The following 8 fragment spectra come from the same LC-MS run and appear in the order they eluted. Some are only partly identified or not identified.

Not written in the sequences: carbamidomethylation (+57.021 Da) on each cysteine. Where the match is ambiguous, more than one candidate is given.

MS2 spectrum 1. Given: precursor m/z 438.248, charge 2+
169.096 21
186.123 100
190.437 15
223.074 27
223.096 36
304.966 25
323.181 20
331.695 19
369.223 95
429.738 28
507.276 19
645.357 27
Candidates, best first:
1. NVHRPPR (toss-up, 55%)
Annotated peaks: 369.223 -> y3, 331.695 -> y5^2, 507.276 -> b4, 645.357 -> y5-17, 186.123 -> a2, 323.181 -> a3, 429.738 -> prec-17^2

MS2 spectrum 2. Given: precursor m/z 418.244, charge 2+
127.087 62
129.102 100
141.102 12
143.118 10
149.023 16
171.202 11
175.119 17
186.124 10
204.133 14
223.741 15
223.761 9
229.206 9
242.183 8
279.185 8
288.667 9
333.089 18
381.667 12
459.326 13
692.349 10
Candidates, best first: no peptide assigned

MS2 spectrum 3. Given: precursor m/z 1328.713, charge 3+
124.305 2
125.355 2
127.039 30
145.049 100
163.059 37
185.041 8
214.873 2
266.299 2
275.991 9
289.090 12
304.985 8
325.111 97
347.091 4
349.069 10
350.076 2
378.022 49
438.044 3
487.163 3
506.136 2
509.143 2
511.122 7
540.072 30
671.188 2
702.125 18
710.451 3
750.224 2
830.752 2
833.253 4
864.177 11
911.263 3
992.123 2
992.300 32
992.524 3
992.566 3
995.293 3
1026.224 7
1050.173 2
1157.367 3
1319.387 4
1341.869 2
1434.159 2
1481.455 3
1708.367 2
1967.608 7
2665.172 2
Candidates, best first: none found

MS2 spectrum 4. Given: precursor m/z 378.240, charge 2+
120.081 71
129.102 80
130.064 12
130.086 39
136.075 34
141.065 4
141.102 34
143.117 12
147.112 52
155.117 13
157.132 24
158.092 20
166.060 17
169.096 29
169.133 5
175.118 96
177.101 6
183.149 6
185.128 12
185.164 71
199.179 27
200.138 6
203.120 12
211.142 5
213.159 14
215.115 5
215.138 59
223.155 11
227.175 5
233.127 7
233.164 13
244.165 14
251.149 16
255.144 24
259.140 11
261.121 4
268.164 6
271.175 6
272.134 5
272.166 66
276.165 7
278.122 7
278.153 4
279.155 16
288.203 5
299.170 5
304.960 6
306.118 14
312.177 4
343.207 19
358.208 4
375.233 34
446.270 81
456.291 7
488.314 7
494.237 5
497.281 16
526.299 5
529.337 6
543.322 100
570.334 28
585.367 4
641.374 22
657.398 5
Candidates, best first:
1. LVPAVTR (very likely, 85%)
Modifications: none
Monoisotopic mass: 754.4701 Da
Share of listed intensity explained: 38%
Bond coverage: 5 of 6
Protein: Erbin (Erbin, Q80TH2)
Stretches of unproven order: L1-V2
Annotated peaks: 175.118 -> y1, 276.165 -> y2, 375.233 -> y3, 446.270 -> y4, 543.322 -> y5, 272.166 -> y5^2, 213.159 -> b2, 158.092 -> y1-17, 259.140 -> y2-17, 358.208 -> y3-17, 526.299 -> y5-17, 185.164 -> a2, 268.164 -> internal VPA

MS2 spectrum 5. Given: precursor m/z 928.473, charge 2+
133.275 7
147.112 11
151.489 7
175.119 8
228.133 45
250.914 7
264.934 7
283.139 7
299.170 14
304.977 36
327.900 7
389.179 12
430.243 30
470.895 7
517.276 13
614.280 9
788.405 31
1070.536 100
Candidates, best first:
1. VQLGPYQPGQPAACTLR (very likely, 90%)
Modifications: only the fixed ones
Monoisotopic mass: 1854.9411 Da
Share of listed intensity explained: 61%
Bond coverage: 4 of 16
Protein: FERM domain-containing protein 8 (Frmd8, Q3UFK8)
Stretches of unproven order: V1-Q2, L3-Q7, P8-Q10, P11-L16
Annotated peaks: 175.119 -> y1, 788.405 -> y7, 1070.536 -> y10, 228.133 -> b2, 283.139 -> internal QPG, 299.170 -> internal QLG, 389.179 -> internal PYQ

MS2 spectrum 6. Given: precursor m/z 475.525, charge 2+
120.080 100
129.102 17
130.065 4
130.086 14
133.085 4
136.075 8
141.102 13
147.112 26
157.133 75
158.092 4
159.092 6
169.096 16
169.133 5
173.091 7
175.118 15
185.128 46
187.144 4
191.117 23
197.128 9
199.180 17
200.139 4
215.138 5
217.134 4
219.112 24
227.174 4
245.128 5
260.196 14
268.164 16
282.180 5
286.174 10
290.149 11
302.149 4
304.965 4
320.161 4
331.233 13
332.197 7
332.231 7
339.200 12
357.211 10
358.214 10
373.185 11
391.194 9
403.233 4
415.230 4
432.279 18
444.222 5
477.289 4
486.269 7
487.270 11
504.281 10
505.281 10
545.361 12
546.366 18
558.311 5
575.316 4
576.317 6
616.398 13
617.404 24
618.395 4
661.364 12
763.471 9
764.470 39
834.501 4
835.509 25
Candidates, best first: unknown

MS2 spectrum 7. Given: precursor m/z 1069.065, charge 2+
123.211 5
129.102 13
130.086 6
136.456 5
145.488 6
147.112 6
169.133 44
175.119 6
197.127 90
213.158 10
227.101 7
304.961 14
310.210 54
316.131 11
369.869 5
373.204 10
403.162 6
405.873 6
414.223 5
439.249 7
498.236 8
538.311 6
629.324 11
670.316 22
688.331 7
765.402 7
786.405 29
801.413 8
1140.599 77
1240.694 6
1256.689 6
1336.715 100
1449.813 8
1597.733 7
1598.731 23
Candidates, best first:
1. ATPMSSLLPVPGLSPQGQQTK (very likely, 90%)
Modifications: none
Monoisotopic mass: 2136.1249 Da
Share of listed intensity explained: 75%
Bond coverage: 5 of 20
Protein: AT-rich interactive domain-containing protein 3B (Arid3b, Q9Z1N7)
Stretches of unproven order: A1-L7, P9-V10, P11-S14, P15-T20
Annotated peaks: 147.112 -> y1, 786.405 -> y7, 1140.599 -> y11, 1336.715 -> y13, 1449.813 -> y14, 688.331 -> b7, 801.413 -> b8, 129.102 -> y1-18, 130.086 -> y1-17, 670.316 -> b7-18, 169.133 -> internal PV-28, 197.127 -> internal PV, 310.210 -> internal LPV, 316.131 -> internal PMS, 403.162 -> internal PMSS

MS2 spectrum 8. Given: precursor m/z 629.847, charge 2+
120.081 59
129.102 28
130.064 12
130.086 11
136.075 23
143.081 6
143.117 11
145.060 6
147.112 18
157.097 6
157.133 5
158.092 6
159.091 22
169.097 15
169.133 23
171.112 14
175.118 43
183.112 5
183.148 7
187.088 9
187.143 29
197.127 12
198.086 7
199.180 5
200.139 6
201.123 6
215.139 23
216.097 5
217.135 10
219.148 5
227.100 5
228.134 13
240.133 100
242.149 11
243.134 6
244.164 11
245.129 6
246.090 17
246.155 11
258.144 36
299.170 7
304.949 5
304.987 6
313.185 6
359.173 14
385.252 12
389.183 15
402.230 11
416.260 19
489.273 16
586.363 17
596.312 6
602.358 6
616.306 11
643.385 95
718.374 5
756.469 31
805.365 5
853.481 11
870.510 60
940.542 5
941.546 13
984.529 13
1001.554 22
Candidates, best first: no confident match

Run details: The sample under study is from Mus musculus. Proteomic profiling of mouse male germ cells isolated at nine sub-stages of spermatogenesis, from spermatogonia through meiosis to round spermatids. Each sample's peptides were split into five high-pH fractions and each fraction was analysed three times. Conditions of this sample: material: male germ cells; fraction: fraction 5. Peptides were produced with trypsin as the protease. Fragmentation by HCD; spectra measured on Q Exactive HF.